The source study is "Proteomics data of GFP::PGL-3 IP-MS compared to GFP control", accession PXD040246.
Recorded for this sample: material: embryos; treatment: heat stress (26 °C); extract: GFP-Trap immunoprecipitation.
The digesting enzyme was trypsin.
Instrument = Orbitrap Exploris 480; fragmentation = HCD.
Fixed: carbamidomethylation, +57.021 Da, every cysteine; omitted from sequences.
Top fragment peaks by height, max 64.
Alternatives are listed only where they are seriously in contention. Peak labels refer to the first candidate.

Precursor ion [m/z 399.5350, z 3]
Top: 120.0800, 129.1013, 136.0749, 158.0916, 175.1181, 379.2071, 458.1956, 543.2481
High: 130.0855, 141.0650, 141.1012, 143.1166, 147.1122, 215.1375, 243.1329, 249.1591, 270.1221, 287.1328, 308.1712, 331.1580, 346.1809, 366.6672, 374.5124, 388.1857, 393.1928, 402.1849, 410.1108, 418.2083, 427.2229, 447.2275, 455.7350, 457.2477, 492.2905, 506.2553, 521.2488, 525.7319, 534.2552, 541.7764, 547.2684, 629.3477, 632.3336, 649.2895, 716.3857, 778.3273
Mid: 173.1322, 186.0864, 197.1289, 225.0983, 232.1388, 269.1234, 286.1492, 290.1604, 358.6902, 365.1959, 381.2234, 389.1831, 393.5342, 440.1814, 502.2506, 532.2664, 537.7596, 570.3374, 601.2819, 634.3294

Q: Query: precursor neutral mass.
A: The neutral mass is 1195.583 Da, from (m/z − 1.00728) × 3.

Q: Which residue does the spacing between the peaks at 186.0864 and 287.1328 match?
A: A difference of 101.0464 is observed; it matches threonine (T), residue mass 101.0477.

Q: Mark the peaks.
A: 120.0800 = imm F; 158.0916 = a2; 175.1181 = y1; 186.0864 = b2; 232.1388 = y2; 269.1234 = b3-H2O; 287.1328 = b3; 358.6902 = y6++; 379.2071 = y3; 393.5342 = parent-H2O+++; 427.2229 = y7++; 455.7350 = y8++; 492.2905 = y4; 506.2553 = y9++; 541.7764 = y10++; 629.3477 = y5; 716.3857 = y6

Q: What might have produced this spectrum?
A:
* NATGHSHIFGR 0.99

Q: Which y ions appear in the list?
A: y1, y2, y3, y4, y5, y6, y7, y8, y9 and y10.